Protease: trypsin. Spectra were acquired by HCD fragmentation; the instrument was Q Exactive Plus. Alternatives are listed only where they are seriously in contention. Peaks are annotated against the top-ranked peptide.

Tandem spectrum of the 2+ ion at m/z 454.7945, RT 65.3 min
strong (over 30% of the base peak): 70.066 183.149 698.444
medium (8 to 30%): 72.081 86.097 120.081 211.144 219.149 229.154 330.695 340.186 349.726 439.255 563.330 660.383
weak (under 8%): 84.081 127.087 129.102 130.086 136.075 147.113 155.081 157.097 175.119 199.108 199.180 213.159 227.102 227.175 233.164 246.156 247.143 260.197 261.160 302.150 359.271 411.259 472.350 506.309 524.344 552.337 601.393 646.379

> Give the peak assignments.
147.113 y1 +K | 260.197 y2 +L | 472.350 y4 +LV | 601.393 y5 +E | 698.444 y6 +P | 349.726 y6^2 | 211.144 b2 +PI | 129.102 y1-H2O | 130.086 y1-NH3 | 183.149 a2 | 199.108 int. PE-CO | 213.159 int. LV | 227.102 int. PE | 340.186 int. IPE | 439.255 int. PELV | 552.337 int. PELVL | 70.066 imm. P | 72.081 imm. V | 84.081 imm. K-NH3 | 86.097 imm. L/I

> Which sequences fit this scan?
PIPELVLK (secure, 99%)